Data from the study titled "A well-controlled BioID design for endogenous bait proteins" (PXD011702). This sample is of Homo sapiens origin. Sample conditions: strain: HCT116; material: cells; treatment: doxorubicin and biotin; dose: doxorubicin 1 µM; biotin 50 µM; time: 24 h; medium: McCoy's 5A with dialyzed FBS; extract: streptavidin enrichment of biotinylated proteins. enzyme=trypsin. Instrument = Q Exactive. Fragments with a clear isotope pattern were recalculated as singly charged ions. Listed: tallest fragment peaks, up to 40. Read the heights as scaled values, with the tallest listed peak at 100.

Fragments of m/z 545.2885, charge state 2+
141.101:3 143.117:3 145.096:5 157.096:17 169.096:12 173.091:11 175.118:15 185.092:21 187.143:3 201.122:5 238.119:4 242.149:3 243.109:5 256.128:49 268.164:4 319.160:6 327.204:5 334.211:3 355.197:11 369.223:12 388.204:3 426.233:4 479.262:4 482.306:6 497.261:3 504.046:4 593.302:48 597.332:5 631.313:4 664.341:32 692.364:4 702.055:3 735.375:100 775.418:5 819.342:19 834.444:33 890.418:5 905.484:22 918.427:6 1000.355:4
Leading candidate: SPAVAAPAYSR, 99%
PTMs: none
Elemental formula: C48H76N14O15
Error: +0.9 ppm
Share of listed intensity explained: 76%
Backbone bonds with an ion: 6 of 10
Protein's organism: Homo sapiens
Neutral mass: 1088.562 Da
Cleavage: one end was not made by the enzyme
Fragment assignments: 141.101 = int PA-CO, 157.096 = a2, 169.096 = int PA, 175.118 = y1, 185.092 = b2, 238.119 = b3-H2O, 242.149 = int AVA, 256.128 = b3, 268.164 = int PAV, 327.204 = a4, 355.197 = b4, 426.233 = b5, 479.262 = b6-H2O, 593.302 = y5, 664.341 = y6, 735.375 = y7, 834.444 = y8, 905.484 = y9